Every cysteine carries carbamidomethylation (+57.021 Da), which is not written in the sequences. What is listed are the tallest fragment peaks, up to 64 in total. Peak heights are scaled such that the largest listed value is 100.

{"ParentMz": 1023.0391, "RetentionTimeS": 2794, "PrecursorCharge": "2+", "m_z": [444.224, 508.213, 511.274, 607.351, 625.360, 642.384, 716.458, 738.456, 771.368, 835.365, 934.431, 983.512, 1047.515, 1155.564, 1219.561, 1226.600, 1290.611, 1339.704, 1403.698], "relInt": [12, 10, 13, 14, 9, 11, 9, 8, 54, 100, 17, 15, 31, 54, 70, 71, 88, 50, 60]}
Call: STLLNLLAGDLVPTEGEM(ox)R
Est. probability: 90%
Other candidates: none
Mods: oxidation on M18 | Precursor error: +6.2 ppm | Organism: Arabidopsis thaliana | Residues whose order the peaks leave open: S1-L6, G9-D10, P13-E15, G16-R19
Peak labels: 835.365 = y7+; 1290.611 = y12+; 1226.600 = y12-CH4SO+; 1219.561 = y11+; 1403.698 = y13+; 771.368 = y7-CH4SO+; 1155.564 = y11-CH4SO+; 1047.515 = y9+; 934.431 = y8+; 983.512 = y9-CH4SO+; 444.224 = y4-CH4SO+; 642.384 = b6+; 508.213 = y4+; 625.360 = b6-NH3+

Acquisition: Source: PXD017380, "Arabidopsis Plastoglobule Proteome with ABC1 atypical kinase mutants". Species: Arabidopsis thaliana. Sample conditions: strain: Col-0; time: 2.5 weeks growth; medium: soil, 16 hour photoperiod. Digestion was done with trypsin. Instrument used: Q Exactive.